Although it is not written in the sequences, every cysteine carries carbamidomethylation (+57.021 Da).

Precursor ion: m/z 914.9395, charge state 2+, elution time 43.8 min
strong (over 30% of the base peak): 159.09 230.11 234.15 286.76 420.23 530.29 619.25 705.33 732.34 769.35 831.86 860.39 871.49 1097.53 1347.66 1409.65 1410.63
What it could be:
  TGDHAHLQSIYADWSK (90%)
PTMs: none
Calculated monoisotopic mass: 1827.8540 Da
Error: +5.7 ppm
Explained intensity: 64%
Cleavages seen: 7 of 15
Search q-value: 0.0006
Species: Brucella abortus
Residues whose order the peaks leave open: T1-A5, S9-I10, Y11-D13, S15-K16
Marked peaks: 159.09 [imm W], 234.15 [y2], 420.23 [y3], 619.25 [b6], 705.33 [b13^2], 732.34 [b7], 769.35 [y6], 860.39 [b8], 1097.53 [y9], 1347.66 [y11], 1409.65 [b13]

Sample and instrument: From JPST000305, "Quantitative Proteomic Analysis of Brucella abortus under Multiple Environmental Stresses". Source organism: Brucella abortus. Recorded for this sample: strain: 104-M; material: cells. Cleavage enzyme: trypsin. The spectra were recorded on Q Exactive.